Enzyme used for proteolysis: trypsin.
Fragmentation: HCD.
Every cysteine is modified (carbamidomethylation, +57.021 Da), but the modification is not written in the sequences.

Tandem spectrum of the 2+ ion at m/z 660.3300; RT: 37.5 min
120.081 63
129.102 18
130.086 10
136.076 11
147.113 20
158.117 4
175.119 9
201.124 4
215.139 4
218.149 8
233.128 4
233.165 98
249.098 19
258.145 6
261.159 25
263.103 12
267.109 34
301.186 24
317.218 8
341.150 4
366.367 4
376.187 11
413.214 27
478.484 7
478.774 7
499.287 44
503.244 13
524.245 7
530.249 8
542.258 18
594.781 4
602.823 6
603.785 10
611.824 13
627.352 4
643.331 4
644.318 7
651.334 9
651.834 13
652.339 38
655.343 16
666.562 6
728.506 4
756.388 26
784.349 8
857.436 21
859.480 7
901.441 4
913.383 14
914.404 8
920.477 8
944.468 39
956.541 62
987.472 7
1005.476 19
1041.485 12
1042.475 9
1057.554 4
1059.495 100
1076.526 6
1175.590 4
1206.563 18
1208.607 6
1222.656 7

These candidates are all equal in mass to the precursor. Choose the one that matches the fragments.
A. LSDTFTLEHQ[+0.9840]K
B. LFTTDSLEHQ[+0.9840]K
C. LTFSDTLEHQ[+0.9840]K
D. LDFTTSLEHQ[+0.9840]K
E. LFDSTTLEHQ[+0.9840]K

The peptide is LFDSTTLEHQ[+0.9840]K (E). Matches (b and y ions) = 8 for A, 9 for B, 8 for C, 8 for D and 13 for E.

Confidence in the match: 99%
Matched peaks: y1 +K 147.113, y3 +HQ[+0.9840] 413.214, y4 +E 542.258, y5 +L 655.343, y6 +T 756.388, y7 +T 857.436, y8 +S 944.468, y9 +D 1059.495, y9 2+ 530.249, y10 +F 1206.563, y10 2+ 603.785, b2 +LF 261.159, b3 +D 376.187, y1-H2O 129.102, y1-NH3 130.086, y2-H2O 258.145, y4-H2O 524.245, y9-H2O 1041.485, y9-NH3 1042.475, y10-H2O 2+ 594.781, a2 233.165, TL internal 215.139, EH-H2O internal 249.098, FD internal 263.103, EH internal 267.109, imm(F) 120.081